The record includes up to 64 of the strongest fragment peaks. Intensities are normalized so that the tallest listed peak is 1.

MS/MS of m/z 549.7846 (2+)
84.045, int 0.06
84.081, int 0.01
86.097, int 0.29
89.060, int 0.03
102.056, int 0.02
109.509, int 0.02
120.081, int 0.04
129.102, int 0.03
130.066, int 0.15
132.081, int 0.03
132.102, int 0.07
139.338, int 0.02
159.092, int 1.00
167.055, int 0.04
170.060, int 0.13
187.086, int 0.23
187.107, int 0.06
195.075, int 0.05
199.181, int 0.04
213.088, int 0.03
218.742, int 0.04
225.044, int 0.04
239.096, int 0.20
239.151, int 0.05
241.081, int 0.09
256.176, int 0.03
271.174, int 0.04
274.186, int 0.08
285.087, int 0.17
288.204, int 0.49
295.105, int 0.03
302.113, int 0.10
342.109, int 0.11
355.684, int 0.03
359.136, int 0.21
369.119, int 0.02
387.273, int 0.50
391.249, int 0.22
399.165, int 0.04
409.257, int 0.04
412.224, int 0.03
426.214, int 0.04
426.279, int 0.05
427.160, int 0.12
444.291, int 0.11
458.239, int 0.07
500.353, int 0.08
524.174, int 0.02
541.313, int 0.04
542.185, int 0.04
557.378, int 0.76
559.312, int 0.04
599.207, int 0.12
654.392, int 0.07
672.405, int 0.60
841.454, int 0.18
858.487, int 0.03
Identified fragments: 132.102 y1 +I, 288.204 y2 +R, 387.273 y3 +V, 500.353 y4 +L, 557.378 y5 +G, 672.405 y6 +D, 858.487 y7 +W, 241.081 b2 +[Gln->pyro-Glu]-QE, 427.160 b3 +W, 542.185 b4 +D, 599.207 b5 +G, 271.174 y2-NH3, 654.392 y6-H2O, 841.454 y7-NH3, 524.174 b4-H2O, 84.045 a1, 213.088 a2, 399.165 a3, 256.176 internal-VR, 302.113 internal-WD, 359.136 internal-WDG, 426.279 internal-GLVR, 86.097 imm. L/I, 102.056 imm. E, 159.092 imm. W
Proposed peptides:
* [Gln->pyro-Glu]-QEWDGLVRI	secure, 99%
Modifications: cyclisation to pyroglutamate on the N-terminus
Chemical formula: C50H75N13O15
Explained intensity: 69%
From protein: Dimethyladenosine transferase (DIMT1, Q9UNQ2)
Taxon: Homo sapiens

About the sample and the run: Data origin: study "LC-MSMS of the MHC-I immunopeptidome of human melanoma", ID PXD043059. The sample was taken from Homo sapiens. Take into account that no protease digestion was applied to these peptides. Spectra were acquired on orbitrap.